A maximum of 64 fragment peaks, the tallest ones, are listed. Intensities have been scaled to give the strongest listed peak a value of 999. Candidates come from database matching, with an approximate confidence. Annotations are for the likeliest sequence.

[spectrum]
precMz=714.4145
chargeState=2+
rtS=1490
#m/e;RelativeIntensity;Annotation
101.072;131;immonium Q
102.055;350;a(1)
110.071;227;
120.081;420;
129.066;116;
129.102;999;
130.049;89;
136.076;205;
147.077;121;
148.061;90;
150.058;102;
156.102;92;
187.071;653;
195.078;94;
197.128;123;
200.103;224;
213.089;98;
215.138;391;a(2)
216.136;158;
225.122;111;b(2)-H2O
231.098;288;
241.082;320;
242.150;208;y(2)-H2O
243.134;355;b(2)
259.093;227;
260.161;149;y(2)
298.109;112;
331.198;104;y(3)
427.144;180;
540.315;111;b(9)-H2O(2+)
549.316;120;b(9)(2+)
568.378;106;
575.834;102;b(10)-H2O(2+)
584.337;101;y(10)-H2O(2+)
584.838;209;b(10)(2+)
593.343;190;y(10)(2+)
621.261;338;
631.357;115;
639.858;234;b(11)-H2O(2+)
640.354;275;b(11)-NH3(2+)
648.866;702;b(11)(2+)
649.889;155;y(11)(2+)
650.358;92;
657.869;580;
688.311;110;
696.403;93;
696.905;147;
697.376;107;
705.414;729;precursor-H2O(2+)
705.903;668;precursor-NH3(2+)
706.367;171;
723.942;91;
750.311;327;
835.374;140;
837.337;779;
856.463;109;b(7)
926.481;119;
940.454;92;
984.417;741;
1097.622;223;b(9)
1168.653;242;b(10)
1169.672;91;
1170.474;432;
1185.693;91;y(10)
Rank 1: ELEEARKKLAQI
Reliability: high
Formula: C62H110N18O20; Monoisotopic mass: 1426.8144 Da; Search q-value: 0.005; Neutral mass: 1426.814 Da; Residues whose order the peaks leave open: E3-K7, K8-L9

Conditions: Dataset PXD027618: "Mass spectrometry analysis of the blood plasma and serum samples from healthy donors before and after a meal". Sampled organism(s): Homo sapiens. Sample details: material: blood serum; clinical group: healthy; extract: endogenous peptides (below 10 kDa ultrafiltrate, C18 desalted). Protease digestion: not performed. Instrument | Q Exactive HF.